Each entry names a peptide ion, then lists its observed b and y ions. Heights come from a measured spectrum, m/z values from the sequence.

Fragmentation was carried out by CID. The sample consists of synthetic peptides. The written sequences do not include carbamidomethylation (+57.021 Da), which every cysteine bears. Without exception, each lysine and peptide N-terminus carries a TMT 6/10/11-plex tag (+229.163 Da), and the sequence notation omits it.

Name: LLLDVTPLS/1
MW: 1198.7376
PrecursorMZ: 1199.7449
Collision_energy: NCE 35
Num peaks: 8
343.25 2 b1
456.34 8 b2
569.42 10 b3
684.45 67 b4
783.52 46 b5
884.57 100 b6
981.62 3 b7
1094.70 28 b8

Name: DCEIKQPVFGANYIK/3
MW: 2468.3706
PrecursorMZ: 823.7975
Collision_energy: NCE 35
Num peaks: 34
345.20 10 b1
376.28 30 y1
489.36 21 y2
505.23 4 b2
552.81 32 b5++
616.84 95 b6++
619.36 6 y9++
634.27 22 b3
652.42 19 y3
665.37 20 b7++
683.39 1 y10++
714.90 100 b8++
747.35 10 b4
766.47 28 y4
788.43 59 b9++
816.94 6 b10++
837.50 13 y5
852.46 26 b11++
862.02 20 y11++
894.52 47 y6
909.48 43 b12++
918.56 22 y12++
983.08 5 y13++
991.02 41 b13++
1041.59 64 y7
1047.56 26 b14++
1063.10 17 y14++
1104.61 9 b5
1140.66 7 y8
1232.67 17 b6
1237.71 50 y9
1365.77 5 y10
1428.79 4 b8
1575.86 1 b9

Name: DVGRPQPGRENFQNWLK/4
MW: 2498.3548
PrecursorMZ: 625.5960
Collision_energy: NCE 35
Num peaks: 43
329.20 15 b4++
345.20 18 b1
376.28 30 y1
377.72 7 b5++
398.23 3 b9+++
441.24 2 b10+++
441.75 8 b6++
444.27 5 b2
479.26 7 b11+++
488.60 2 y9+++
489.36 35 y2
490.28 10 b7++
501.29 7 b3
507.61 3 y10+++
518.79 8 b8++
528.28 5 b12+++
570.97 10 b13+++
582.65 3 y12+++
589.83 3 y7++
596.84 3 b9++
615.00 8 y13+++
654.35 2 y8++
657.39 5 b4
667.03 3 y14+++
671.01 13 b15+++
675.44 17 y3
686.04 3 y15+++
708.70 13 b16+++
718.38 5 b11++
719.06 100 y16+++
760.91 3 y10++
789.48 12 y4
791.92 7 b12++
809.44 22 y11++
855.95 2 b13++
873.47 2 y12++
882.50 3 b6
912.97 7 b14++
917.54 2 y5
921.99 47 y13++
1000.04 5 y14++
1062.55 3 b16++
1064.61 2 y6

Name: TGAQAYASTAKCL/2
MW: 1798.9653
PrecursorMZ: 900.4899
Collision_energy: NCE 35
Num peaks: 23
331.22 8 b1
388.24 8 b2
459.28 22 b3
571.81 6 y8++
587.34 47 b4
607.33 1 y9++
649.39 33 y3
658.37 46 b5
671.36 1 y10++
706.87 4 y11++
720.43 19 y4
754.93 95 b11++
821.48 100 y5
834.94 1 b12++
908.51 13 y6
979.54 47 y7
1080.55 10 b9
1142.61 29 y8
1151.59 6 b10
1213.64 17 y9
1341.70 10 y10
1412.74 3 y11
1469.76 4 y12

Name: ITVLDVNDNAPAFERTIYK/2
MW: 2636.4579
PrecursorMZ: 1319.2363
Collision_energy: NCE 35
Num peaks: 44
376.28 2 y1
444.30 7 b2
539.34 7 y2
543.37 11 b3
652.42 2 y3
656.45 12 b4
677.39 2 y9++
712.91 1 y10++
753.47 6 y4
769.93 27 y11++
771.48 67 b5
827.44 2 y12++
870.55 15 b6
884.46 3 y13++
909.57 18 y5
934.00 31 y14++
943.00 2 b15++
984.59 9 b7
991.51 5 y15++
993.53 2 b16++
1038.61 8 y6
1048.05 4 y16++
1050.07 4 b17++
1097.59 4 y17++
1099.62 77 b8
1131.60 10 b18++
1148.11 14 y18++
1185.68 6 y7
1213.66 14 b9
1256.72 14 y8
1284.70 33 b10
1353.77 40 y9
1381.75 2 b11
1424.81 13 y10
1452.79 3 b12
1538.85 100 y11
1599.86 3 b13
1653.88 9 y12
1728.90 8 b14
1767.92 21 y13
1866.99 46 y14
1885.00 2 b15
1982.02 11 y15
1986.05 1 b16

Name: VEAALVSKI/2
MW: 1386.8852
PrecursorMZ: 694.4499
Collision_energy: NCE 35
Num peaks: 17
329.24 22 b1
430.29 6 y6++
458.28 44 b2
489.36 12 y2
529.32 25 b3
530.33 5 y8++
576.39 60 y3
600.36 44 b4
628.90 100 b8++
675.46 39 y4
713.44 44 b5
788.54 30 y5
812.51 41 b6
859.58 30 y6
899.54 11 b7
930.62 38 y7
1059.66 44 y8

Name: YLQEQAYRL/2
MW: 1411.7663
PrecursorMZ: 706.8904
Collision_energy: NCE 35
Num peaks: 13
393.23 5 b1
506.32 5 b2
522.30 1 y4
634.38 6 b3
641.34 14 b8++
650.36 100 y5
763.42 11 b4
779.40 3 y6
891.48 6 b5
907.46 7 y7
962.51 10 b6
1020.55 11 y8
1125.58 4 b7

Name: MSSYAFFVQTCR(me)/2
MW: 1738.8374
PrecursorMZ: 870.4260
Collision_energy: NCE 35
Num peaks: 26
349.17 7 y2
361.21 36 b1
412.71 2 y6++
448.24 28 b2
450.21 5 y3
486.24 5 y7++
521.76 3 y8++
535.27 39 b3
578.27 22 y4
603.29 3 y9++
646.81 15 y10++
677.34 30 y5
698.34 53 b4
769.38 96 b5
824.41 84 y6
916.44 100 b6
971.48 60 y7
1042.51 69 y8
1063.51 80 b7
1162.58 78 b8
1205.58 57 y9
1290.64 31 b9
1292.61 44 y10
1379.64 83 y11
1391.69 14 b10
1551.72 16 b11

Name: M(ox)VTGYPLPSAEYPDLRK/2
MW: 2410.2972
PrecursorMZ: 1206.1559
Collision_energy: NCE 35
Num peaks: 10
645.46 100 y3
797.41 25 b5
857.54 12 y5
1007.54 25 b7
1020.60 25 y6
1391.71 12 b11
1404.77 50 y10
1614.91 75 y12
1766.85 50 b14
1834.99 12 y14

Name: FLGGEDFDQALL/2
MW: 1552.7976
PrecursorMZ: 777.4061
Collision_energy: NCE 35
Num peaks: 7
490.32 14 b2
733.41 29 b5
848.44 14 b6
995.50 43 b7
1110.53 14 b8
1238.59 29 b9
1309.63 100 b10

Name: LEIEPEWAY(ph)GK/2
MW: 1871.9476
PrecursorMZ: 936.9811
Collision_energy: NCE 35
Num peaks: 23
343.25 12 b1
376.28 26 y1
433.30 9 y2
472.30 37 b2
580.27 1 y7++
585.38 28 b3
644.79 1 y8++
676.33 12 y3
701.34 6 y9++
714.42 100 b4
747.36 17 y4
765.86 3 y10++
811.48 6 b5
940.52 5 b6
1062.49 7 y6
1126.60 10 b7
1159.54 90 y7
1197.64 7 b8
1288.58 3 y8
1401.67 12 y9
1440.66 4 b9
1497.69 6 b10
1530.71 3 y10

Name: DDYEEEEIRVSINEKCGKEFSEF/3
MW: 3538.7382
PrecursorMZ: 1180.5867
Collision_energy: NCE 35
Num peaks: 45
345.20 7 b1
460.22 33 b2
623.29 9 b3
658.27 1 y5
704.83 4 b9++
752.33 24 b4
754.36 2 b10++
795.42 6 y9++
797.88 5 b11++
854.42 3 b12++
859.94 8 y10++
881.37 21 b5
911.44 8 b13++
916.97 11 y11++
973.51 6 y12++
975.96 28 b14++
1010.42 29 b6
1015.53 25 y6
1017.02 17 y13++
1066.56 83 y14++
1072.55 21 y7
1139.46 59 b7
1144.61 18 y15++
1154.59 17 b15++
1201.15 75 y16++
1232.58 8 y8
1234.60 4 b16++
1252.54 7 b8
1263.12 3 b17++
1265.67 24 y17++
1330.19 30 y18++
1394.71 23 y19++
1408.64 5 b9
1441.74 5 b18++
1459.24 12 y20++
1506.27 2 b19++
1540.77 100 y21++
1589.84 24 y9
1594.74 1 b11
1598.28 41 y22++
1623.32 1 b21++
1718.88 3 y10
1821.87 1 b13
1832.93 3 y11
1950.91 4 b14

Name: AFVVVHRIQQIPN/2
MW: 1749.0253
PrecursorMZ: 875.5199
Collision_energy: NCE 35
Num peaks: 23
301.21 2 b1
448.28 5 b2
519.82 3 b7++
547.34 7 b3
576.37 2 b8++
640.40 7 b9++
646.41 9 b4
704.42 51 b10++
745.48 9 b5
760.97 100 b11++
809.49 9 b12++
868.50 1 y7
882.54 2 b6
1005.56 6 y8
1038.64 2 b7
1104.63 6 y9
1151.73 4 b8
1203.70 5 y10
1279.78 3 b9
1302.76 2 y11
1407.84 2 b10
1449.83 2 y12
1520.93 5 b11